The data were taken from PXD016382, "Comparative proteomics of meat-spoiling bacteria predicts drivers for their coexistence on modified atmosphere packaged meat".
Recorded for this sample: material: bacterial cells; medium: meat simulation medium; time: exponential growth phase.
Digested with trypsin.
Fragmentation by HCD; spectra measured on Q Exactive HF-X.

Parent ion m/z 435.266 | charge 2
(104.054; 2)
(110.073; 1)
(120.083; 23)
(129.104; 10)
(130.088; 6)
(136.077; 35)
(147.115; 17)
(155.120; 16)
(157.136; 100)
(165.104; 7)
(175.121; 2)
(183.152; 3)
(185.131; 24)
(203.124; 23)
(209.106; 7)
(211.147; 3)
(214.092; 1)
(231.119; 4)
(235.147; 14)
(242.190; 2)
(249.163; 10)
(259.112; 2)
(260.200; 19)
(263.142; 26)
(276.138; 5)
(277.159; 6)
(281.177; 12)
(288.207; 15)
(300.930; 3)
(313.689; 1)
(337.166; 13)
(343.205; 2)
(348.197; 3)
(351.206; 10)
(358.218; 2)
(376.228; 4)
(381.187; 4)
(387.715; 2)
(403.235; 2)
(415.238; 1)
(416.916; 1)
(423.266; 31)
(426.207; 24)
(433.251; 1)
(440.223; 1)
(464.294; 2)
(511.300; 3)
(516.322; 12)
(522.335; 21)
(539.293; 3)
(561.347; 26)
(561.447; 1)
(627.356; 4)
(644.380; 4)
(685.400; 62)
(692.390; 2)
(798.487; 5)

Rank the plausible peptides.
  ALYVYLK (confident)

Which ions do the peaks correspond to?
129.10 is y1-18; 130.09 is y1-17; 136.08 is imm(Y); 147.12 is y1; 157.14 is a2; 185.13 is b2; 235.15 is YV-28 internal; 242.19 is y2-18; 249.16 is LY-28 internal; 260.20 is y2; 263.14 is YV internal; 277.16 is LY internal; 343.21 is y5(2+); 348.20 is b3; 376.23 is LYV internal; 423.27 is y3; 426.21 is YVY internal; 522.34 is y4; 539.29 is LYVY internal; 685.40 is y5; 798.49 is y6

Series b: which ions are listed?
b2 and b3.